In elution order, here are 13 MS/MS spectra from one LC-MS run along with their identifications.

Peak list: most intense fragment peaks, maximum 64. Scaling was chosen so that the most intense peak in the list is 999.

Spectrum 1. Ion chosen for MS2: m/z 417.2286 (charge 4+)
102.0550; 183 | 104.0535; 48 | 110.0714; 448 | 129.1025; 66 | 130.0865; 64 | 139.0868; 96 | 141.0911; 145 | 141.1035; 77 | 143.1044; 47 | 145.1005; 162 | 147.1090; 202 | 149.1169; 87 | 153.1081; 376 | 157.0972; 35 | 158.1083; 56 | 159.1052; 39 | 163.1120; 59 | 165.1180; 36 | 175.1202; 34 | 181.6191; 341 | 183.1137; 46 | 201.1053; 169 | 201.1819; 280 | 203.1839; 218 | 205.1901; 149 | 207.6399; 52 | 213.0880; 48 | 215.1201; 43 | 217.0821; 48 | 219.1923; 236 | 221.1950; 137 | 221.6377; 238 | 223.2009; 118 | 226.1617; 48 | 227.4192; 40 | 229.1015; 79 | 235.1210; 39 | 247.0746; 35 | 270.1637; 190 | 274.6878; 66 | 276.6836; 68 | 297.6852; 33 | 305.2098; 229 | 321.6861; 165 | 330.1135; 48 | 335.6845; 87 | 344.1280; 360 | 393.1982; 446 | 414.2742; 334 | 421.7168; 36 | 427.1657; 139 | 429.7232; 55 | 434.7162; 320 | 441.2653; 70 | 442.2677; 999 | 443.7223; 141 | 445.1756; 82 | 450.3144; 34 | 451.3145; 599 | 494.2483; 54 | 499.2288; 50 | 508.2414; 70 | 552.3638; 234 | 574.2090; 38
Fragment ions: {"b1": 442.27, "y1": 451.31, "immonium H": 110.07, "b4 2+": 393.20, "internal-PMD": 344.13, "a1": 414.27, "b5-H2O 2+": 434.72, "b1 2+": 221.64, "y2": 552.36, "whole tag": 305.21, "b2 2+": 270.16, "immonium E": 102.06, "internal-PM-CO": 201.11, "b5 2+": 443.72, "b3 2+": 335.68, "internal-PMDT": 445.18, "internal-PM": 229.10, "y5 2+": 441.27, "b6 2+": 508.24, "y2 2+": 276.68, "b6-H2O 2+": 499.23, "immonium M": 104.05, "internal-DT": 217.08, "y1 2+": 226.16, "internal-MD": 247.07}
Hits:
- (itraq8)-HPMDTEVTK(itraq8), high, 99%
PTMs: an iTRAQ 8-plex tag on the N-terminus and an iTRAQ 8-plex tag on K9
Theoretical neutral mass: 1664.9017 Da
Bonds covered: 8 of 8

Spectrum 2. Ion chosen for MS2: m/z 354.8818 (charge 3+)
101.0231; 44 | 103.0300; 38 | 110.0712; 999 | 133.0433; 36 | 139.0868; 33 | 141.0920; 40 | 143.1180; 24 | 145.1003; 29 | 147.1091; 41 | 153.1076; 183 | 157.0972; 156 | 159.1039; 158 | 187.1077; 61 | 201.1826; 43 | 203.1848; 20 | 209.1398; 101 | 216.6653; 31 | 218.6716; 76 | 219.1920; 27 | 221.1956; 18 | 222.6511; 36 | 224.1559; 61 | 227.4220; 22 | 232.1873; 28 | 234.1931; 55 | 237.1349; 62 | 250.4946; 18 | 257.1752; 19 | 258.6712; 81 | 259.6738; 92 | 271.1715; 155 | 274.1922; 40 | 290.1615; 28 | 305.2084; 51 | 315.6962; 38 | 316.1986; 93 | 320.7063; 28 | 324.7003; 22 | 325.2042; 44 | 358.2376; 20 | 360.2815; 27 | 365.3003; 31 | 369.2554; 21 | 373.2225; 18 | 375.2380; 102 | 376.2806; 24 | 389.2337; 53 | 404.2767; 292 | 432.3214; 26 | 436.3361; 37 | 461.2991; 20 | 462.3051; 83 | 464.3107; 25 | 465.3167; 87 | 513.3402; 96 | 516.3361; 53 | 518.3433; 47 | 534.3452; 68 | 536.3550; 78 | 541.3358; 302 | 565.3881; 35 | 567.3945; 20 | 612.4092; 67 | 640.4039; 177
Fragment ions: {"immonium H": 110.07, "b2": 541.34, "b1": 404.28, "b3": 640.40, "b2 2+": 271.17, "internal-HV-CO": 209.14, "a2": 513.34, "a3": 612.41, "internal-HV": 237.13, "y2": 187.11, "b4 2+": 389.23, "whole tag": 305.21, "b3 2+": 320.71, "a1": 376.28}
Hits:
- (itraq8)-VHVHVAP, fairly high, 85%
PTMs: an iTRAQ 8-plex tag on the N-terminus
Theoretical neutral mass: 1061.6289 Da
Bonds covered: 5 of 6

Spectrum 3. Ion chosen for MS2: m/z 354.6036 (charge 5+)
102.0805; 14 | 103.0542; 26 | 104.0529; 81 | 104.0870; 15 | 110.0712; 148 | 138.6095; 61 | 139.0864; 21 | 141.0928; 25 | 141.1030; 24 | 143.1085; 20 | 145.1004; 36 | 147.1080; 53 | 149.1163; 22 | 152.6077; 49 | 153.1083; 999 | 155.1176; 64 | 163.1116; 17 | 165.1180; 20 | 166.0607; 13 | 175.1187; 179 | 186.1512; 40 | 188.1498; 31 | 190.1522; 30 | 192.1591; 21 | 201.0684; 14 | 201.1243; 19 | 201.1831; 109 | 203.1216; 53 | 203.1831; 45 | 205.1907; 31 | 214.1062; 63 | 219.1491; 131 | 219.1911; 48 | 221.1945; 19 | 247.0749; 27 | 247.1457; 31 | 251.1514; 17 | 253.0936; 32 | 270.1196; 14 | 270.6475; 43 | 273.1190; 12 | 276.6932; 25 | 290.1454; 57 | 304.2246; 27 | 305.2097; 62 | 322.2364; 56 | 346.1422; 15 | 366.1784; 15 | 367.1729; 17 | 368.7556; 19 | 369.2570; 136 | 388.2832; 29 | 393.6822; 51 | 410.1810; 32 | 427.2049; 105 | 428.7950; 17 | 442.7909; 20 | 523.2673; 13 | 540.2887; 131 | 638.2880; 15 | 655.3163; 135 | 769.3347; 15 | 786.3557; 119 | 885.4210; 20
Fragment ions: {"y1": 175.12, "immonium H": 110.07, "b1 2+": 369.26, "y5": 655.32, "y4": 540.29, "y6": 786.36, "y3": 427.20, "immonium M": 104.05, "y3 2+": 214.11, "whole tag": 305.21, "y2": 290.15, "y6 2+": 393.68, "y4 2+": 270.65, "y3-NH3": 410.18, "b2 2+": 442.79, "y7": 885.42, "internal-VMD": 346.14, "internal-DIH": 366.18, "y6-NH3": 769.33, "y5-NH3": 638.29, "y4-NH3": 523.27, "y2-NH3": 273.12}
Hits:
- (itraq8)-K(itraq8)FVMDIHDR, high, 99%
PTMs: an iTRAQ 8-plex tag on the N-terminus and an iTRAQ 8-plex tag on K1
Theoretical neutral mass: 1767.9915 Da
Bonds covered: 8 of 8

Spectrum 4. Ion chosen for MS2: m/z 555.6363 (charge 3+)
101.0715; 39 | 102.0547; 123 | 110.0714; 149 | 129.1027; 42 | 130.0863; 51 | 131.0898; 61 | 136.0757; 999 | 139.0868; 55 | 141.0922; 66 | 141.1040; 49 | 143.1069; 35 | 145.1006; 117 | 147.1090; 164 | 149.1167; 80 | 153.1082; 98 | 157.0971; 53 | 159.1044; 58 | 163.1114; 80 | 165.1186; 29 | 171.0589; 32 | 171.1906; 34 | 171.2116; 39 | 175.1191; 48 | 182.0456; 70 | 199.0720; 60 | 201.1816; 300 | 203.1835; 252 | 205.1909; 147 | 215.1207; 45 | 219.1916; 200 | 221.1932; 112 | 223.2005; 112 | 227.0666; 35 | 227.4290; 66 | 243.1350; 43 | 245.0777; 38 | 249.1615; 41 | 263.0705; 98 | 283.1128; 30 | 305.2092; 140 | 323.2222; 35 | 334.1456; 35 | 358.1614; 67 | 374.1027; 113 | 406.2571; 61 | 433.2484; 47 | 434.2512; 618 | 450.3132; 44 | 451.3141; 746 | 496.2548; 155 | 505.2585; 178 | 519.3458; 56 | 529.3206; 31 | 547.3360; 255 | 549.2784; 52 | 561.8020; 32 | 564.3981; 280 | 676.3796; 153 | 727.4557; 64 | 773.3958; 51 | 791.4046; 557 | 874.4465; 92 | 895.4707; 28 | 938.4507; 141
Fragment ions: {"immonium Y": 136.08, "y1": 451.31, "b1": 434.25, "b4": 791.40, "y2": 564.40, "b2": 547.34, "b3": 676.38, "b5": 938.45, "whole tag": 305.21, "immonium E": 102.05, "internal-LED": 358.16, "y3": 727.46, "a1": 406.26, "a2": 519.35, "b4-H2O": 773.40, "b2-H2O": 529.32}
Hits:
- (itraq8)-ELEDM(ox)YLK(itraq8), high, 99%
PTMs: an iTRAQ 8-plex tag on the N-terminus, oxidation on M5 and an iTRAQ 8-plex tag on K8
Theoretical neutral mass: 1663.8952 Da
Bonds covered: 7 of 7
Protein match: Switch-associated protein 70 (SWAP70, A0A452DMG1)
Protein positions: 421-428

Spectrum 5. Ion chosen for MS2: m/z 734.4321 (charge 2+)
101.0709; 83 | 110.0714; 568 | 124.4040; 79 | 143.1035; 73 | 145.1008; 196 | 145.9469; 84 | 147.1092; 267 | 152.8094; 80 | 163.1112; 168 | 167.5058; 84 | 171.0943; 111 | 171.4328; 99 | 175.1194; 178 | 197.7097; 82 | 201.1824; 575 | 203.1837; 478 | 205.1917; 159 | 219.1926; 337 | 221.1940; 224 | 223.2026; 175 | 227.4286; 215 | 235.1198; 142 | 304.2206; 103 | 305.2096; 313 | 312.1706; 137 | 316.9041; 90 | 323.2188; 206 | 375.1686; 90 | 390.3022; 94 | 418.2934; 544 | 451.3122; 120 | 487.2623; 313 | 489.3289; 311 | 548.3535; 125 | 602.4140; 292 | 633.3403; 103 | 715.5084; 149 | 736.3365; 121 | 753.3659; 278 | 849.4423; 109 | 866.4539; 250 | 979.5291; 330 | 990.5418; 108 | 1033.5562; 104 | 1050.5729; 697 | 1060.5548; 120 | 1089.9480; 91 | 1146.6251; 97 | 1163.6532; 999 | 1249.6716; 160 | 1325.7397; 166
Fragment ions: {"y10": 1050.57, "immonium H": 110.07, "b1": 418.29, "y9": 979.53, "y5": 487.26, "b2": 489.33, "b3": 602.41, "y7": 753.37, "y8": 866.45, "y1": 175.12, "b4": 715.51, "y3-NH3": 312.17, "y7-NH3": 736.34, "y10-NH3": 1033.56, "a1": 390.30}
Hits:
- (itraq8)-LALLHEGTGPR, high, 99%
PTMs: an iTRAQ 8-plex tag on the N-terminus
Theoretical neutral mass: 1466.8512 Da
Bonds covered: 6 of 10
Protein match: Structural maintenance of chromosomes protein (SMC3, A0A452E836)
Protein positions: 62-72

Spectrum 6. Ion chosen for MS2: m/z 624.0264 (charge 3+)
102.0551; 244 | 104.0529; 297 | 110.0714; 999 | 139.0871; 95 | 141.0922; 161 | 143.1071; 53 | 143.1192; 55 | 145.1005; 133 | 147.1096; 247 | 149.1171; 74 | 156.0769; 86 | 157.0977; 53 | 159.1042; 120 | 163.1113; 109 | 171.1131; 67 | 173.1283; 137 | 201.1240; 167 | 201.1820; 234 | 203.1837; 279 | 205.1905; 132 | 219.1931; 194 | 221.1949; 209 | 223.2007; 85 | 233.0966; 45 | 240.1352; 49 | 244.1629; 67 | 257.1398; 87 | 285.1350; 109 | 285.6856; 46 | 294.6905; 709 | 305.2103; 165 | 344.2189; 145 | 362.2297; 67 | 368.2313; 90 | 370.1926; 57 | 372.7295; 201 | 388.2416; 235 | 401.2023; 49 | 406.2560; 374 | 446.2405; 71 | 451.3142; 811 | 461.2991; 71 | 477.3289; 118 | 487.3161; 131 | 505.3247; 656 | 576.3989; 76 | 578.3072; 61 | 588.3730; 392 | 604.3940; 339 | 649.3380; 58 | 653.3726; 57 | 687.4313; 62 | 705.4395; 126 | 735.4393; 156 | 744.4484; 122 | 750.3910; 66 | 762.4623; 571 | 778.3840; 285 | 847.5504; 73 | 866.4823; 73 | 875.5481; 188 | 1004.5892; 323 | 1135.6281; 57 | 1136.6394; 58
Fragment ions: {"immonium H": 110.07, "y1": 451.31, "y2 2+": 294.69, "b2": 505.32, "b5": 762.46, "y2": 588.37, "b1": 406.26, "b3": 604.39, "b7": 1004.59, "immonium M": 104.05, "immonium E": 102.06, "b6": 875.55, "internal-VT": 201.12, "whole tag": 305.21, "y3": 735.44, "internal-VT-CO": 173.13, "b2-H2O": 487.32, "b4": 705.44, "b5-H2O": 744.45, "a2": 477.33, "internal-FH": 285.14, "internal-FH-CO": 257.14, "a3": 576.40, "y4": 866.48, "a6": 847.55, "internal-GI": 171.11, "b4-H2O": 687.43, "b8 M+1": 1136.64, "b8": 1135.63, "internal-TGIE": 401.20}
Hits:
- (itraq8)-TVVTGIEMFHK(itraq8), high, 99%
PTMs: an iTRAQ 8-plex tag on the N-terminus and an iTRAQ 8-plex tag on K11
Theoretical neutral mass: 1869.0644 Da
Bonds covered: 10 of 10

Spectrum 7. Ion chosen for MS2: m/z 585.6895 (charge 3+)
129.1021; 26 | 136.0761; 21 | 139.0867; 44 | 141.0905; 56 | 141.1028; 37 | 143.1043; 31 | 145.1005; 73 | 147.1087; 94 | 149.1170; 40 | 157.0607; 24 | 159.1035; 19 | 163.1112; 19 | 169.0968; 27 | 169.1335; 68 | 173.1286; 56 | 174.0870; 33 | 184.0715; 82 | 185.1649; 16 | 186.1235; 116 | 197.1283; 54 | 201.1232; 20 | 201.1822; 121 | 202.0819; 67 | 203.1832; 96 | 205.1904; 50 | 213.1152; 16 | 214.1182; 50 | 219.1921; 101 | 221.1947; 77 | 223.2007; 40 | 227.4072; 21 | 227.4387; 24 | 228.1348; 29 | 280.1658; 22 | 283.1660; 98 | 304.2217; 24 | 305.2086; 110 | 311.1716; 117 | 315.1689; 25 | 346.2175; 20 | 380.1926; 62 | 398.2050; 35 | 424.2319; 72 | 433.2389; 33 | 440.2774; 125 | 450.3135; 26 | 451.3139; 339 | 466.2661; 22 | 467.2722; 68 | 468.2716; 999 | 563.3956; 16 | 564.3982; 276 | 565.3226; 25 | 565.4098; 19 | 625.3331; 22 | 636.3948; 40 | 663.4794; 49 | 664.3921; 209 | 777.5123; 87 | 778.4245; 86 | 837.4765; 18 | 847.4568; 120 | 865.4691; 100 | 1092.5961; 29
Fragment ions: {"b1": 468.27, "y1": 451.31, "y2": 564.40, "b3": 664.39, "a1": 440.28, "b5-H2O": 847.46, "internal-PVN": 311.17, "internal-VN-CO": 186.12, "whole tag": 305.21, "b5": 865.47, "y4": 777.51, "b4": 778.42, "internal-NS-H2O": 184.07, "internal-PV-CO": 169.13, "internal-NS": 202.08, "internal-SI-CO": 173.13, "internal-PV": 197.13, "internal-VN": 214.12, "y3": 663.48, "a3": 636.39, "internal-NS-CO": 174.09, "internal-IN": 228.13, "b7": 1092.60, "b2": 565.32, "immonium Y": 136.08, "internal-SI": 201.12, "a5": 837.48}
Hits:
- (itraq8)-YPVNSINVLK(itraq8), high, 99%
PTMs: an iTRAQ 8-plex tag on the N-terminus and an iTRAQ 8-plex tag on K10
Theoretical neutral mass: 1754.0552 Da
Bonds covered: 9 of 9

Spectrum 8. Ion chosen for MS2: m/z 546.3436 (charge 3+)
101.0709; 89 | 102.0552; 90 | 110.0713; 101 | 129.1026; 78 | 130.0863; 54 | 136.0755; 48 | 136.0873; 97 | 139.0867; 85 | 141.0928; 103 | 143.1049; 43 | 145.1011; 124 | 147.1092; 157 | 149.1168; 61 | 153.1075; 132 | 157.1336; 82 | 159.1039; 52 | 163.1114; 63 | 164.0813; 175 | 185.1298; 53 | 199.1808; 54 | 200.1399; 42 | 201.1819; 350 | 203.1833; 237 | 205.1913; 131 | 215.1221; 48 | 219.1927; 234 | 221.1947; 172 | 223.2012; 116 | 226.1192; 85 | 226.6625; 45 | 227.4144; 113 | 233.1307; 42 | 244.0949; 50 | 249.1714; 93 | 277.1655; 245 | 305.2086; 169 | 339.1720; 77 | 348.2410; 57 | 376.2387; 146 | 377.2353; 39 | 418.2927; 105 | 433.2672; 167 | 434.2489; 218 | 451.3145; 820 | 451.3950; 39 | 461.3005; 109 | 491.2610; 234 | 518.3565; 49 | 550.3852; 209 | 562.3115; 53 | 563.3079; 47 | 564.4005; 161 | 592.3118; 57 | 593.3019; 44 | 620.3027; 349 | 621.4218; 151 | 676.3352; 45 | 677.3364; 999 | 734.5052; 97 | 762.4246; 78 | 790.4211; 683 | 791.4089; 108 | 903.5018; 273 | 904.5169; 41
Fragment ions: {"b3": 677.34, "y1": 451.31, "b4": 790.42, "b5": 903.50, "b1": 434.25, "y2": 550.39, "whole tag": 305.21, "y3": 621.42, "y4": 734.51, "immonium E": 102.06, "immonium Q": 101.07, "a4": 762.42, "b2": 562.31}
Hits:
- (itraq8)-EQDLILAVK(itraq8), fairly high, 90%
PTMs: an iTRAQ 8-plex tag on the N-terminus and an iTRAQ 8-plex tag on K9
Theoretical neutral mass: 1636.0021 Da
Bonds covered: 8 of 8

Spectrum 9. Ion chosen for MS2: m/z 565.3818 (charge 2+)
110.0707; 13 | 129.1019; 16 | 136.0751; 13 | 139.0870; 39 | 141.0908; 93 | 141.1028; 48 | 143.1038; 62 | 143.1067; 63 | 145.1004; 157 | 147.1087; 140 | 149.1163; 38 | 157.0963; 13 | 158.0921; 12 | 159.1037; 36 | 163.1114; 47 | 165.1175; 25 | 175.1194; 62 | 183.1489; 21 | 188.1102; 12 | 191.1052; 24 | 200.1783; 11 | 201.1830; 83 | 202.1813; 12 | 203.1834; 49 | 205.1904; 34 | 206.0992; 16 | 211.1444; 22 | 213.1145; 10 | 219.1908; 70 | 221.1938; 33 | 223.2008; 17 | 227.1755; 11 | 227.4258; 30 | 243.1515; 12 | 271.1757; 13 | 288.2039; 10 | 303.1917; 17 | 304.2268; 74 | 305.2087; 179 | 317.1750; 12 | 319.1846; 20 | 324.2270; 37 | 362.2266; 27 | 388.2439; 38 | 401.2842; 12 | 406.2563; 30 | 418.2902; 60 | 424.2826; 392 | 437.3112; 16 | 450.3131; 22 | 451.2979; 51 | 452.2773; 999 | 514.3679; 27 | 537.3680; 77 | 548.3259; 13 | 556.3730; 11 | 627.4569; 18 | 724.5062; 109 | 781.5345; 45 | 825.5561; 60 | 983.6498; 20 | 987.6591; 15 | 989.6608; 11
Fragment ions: {"y6": 724.51, "y1": 175.12, "b1": 406.26, "y4": 514.37, "y5": 627.46, "y2-NH3": 271.18, "y1-NH3": 158.09, "y3": 401.28, "parent-H2O 2+": 556.37, "y2": 288.20}
Hits:
- (itraq8)-TPILLLR, fairly high, 90%
PTMs: an iTRAQ 8-plex tag on the N-terminus
Theoretical neutral mass: 1128.7537 Da
Bonds covered: 6 of 6
Protein match: Lysyl oxidase homolog (LOX, A0A452EY86)
Protein positions: 88-94

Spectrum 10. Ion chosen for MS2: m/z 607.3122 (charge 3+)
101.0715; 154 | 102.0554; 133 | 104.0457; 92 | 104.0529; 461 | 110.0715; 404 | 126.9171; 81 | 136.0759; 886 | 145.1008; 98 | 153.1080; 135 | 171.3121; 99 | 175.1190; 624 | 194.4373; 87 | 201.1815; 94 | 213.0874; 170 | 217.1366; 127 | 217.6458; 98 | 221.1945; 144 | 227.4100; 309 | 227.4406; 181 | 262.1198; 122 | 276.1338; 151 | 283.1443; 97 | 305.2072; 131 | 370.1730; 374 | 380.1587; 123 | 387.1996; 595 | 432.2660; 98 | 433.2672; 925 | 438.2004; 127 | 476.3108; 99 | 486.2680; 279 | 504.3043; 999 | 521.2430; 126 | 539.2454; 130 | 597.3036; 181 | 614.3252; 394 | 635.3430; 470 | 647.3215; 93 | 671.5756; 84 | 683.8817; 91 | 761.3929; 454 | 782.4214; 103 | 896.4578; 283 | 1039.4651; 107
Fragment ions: {"b2": 504.30, "b1": 433.27, "immonium Y": 136.08, "y1": 175.12, "y3": 387.20, "b3": 635.34, "immonium M": 104.05, "y6": 761.39, "y5": 614.33, "y3-NH3": 370.17, "b5": 896.46, "y4": 486.27, "y5-NH3": 597.30, "internal-PD": 213.09, "immonium Q": 101.07, "internal-FQ": 276.13, "internal-FN": 262.12, "b4": 782.42, "a2": 476.31}
Hits:
- (itraq8)-QAMFNYFQVPDR, fairly high, 90%
PTMs: an iTRAQ 8-plex tag on the N-terminus
Theoretical neutral mass: 1818.9030 Da
Bonds covered: 10 of 11
Protein match: N-acetyl-D-glucosamine kinase (NAGK, A0A452G2N2)
Protein positions: 186-197

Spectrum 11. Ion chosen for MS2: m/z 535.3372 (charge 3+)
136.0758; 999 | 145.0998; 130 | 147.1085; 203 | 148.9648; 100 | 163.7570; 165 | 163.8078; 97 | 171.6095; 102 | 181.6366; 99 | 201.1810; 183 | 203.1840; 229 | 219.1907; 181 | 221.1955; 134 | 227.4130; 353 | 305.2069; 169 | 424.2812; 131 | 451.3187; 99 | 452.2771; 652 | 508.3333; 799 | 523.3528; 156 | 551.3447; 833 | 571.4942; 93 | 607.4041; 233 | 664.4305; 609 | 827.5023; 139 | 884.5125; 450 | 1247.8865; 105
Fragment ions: {"immonium Y": 136.08, "b2": 551.34, "y2": 508.33, "b1": 452.28, "b3": 664.43, "b5": 884.51, "y3": 607.40, "a2": 523.35, "b4": 827.50, "a1": 424.28, "y1": 451.32}
Hits:
- (itraq8)-FVLYGLVGK(itraq8), high, 99%
PTMs: an iTRAQ 8-plex tag on the N-terminus and an iTRAQ 8-plex tag on K9
Theoretical neutral mass: 1602.9959 Da
Bonds covered: 8 of 8

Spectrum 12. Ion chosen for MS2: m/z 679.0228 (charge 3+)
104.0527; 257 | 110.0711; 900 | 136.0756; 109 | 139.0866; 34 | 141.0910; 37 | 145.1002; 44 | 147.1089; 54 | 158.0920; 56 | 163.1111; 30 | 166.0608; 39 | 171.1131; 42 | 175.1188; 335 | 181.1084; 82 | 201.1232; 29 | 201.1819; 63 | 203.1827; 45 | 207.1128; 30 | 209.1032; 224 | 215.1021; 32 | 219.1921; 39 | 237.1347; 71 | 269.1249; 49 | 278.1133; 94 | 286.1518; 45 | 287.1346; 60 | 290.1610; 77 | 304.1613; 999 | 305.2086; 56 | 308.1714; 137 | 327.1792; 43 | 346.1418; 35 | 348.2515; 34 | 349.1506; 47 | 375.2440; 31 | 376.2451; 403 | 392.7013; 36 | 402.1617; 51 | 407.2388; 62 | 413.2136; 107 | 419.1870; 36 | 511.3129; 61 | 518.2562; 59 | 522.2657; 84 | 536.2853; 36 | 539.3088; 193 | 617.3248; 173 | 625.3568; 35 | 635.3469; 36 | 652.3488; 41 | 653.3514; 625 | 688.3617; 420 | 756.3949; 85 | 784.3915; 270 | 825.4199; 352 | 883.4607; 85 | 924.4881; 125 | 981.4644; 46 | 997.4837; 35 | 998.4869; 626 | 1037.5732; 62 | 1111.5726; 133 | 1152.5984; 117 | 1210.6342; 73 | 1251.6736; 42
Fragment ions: {"y2": 304.16, "immonium H": 110.07, "b6": 998.49, "b3": 653.35, "y6": 688.36, "b1": 376.25, "y7": 825.42, "y1": 175.12, "b4": 784.39, "immonium M": 104.05, "internal-HA": 209.10, "b2": 539.31, "y5": 617.32, "internal-VHA": 308.17, "b7": 1111.57, "y8": 924.49, "y10": 1152.60, "immonium Y": 136.08, "y7 2+": 413.21, "internal-YN": 278.11, "a4": 756.39, "b5": 883.46, "internal-HA-CO": 181.11, "b8": 1210.63, "internal-VH": 237.13, "y9": 1037.57, "internal-VHAV": 407.24, "a2": 511.31, "y2-NH3": 287.13, "y4": 518.26, "y1-NH3": 158.09, "y3-NH3": 402.16, "b6-NH3": 981.46, "y2-H2O": 286.15, "y11": 1251.67, "internal-AV": 171.11, "b3-H2O": 635.35, "y3": 419.19, "a3": 625.36, "internal-MVD": 346.14, "a1": 348.25, "internal-VD": 215.10}
Hits:
- (itraq8)-AYNMVDIVHAVVDER, high, 99%
PTMs: an iTRAQ 8-plex tag on the N-terminus
Theoretical neutral mass: 2034.0511 Da
Bonds covered: 14 of 14
Protein match: Propionyl-CoA carboxylase beta chain, mitochondrial (PCCB, A0A452FH10)
Protein positions: 313-327

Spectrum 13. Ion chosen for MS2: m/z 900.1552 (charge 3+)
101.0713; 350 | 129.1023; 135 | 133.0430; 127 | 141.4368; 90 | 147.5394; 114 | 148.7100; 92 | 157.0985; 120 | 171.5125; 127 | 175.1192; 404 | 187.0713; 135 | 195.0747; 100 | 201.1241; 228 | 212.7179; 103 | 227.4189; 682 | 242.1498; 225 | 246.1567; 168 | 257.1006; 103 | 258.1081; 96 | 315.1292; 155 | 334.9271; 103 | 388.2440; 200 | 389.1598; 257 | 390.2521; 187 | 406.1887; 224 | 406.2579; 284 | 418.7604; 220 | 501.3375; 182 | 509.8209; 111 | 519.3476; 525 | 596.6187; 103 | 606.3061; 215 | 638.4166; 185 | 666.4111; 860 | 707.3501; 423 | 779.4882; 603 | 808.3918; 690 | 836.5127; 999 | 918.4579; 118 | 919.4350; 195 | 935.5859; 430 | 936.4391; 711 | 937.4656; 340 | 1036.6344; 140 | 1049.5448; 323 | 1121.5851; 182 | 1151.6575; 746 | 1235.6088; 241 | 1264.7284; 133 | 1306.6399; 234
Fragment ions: {"b5": 836.51, "b3": 666.41, "b8": 1151.66, "y8": 936.44, "y7": 808.39, "b4": 779.49, "b2": 519.35, "b6": 935.59, "y6": 707.35, "y1": 175.12, "immonium Q": 101.07, "y9": 1049.54, "b1": 406.26, "y3-NH3": 389.16, "y11": 1235.61, "y12": 1306.64, "internal-VT": 201.12, "internal-LQ": 242.15, "y3": 406.19, "y5": 606.31, "y8-NH3": 919.44, "a3": 638.42, "b2-H2O": 501.34, "y2": 246.16, "internal-QAD": 315.13, "b7": 1036.63, "internal-AD": 187.07, "internal-GV-CO": 129.10, "b9": 1264.73, "immonium C(cam)": 133.04, "internal-GV": 157.10, "y8-H2O": 918.46, "internal-ADA": 258.11}
Hits:
- (itraq8)-TLFLGVTDLQADAIQTTSLC(cam)AR, fairly high, 90%
PTMs: an iTRAQ 8-plex tag on the N-terminus and carbamidomethylation on C20
Theoretical neutral mass: 2697.4314 Da
Bonds covered: 19 of 21

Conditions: This sample is of Capra hircus origin. Experimental condition: strain: Anhui white goat; material: ovary; itraq mix: prepubertal and pubertal ovaries. The sample was digested using trypsin. Analysis was carried out on Q Exactive HF.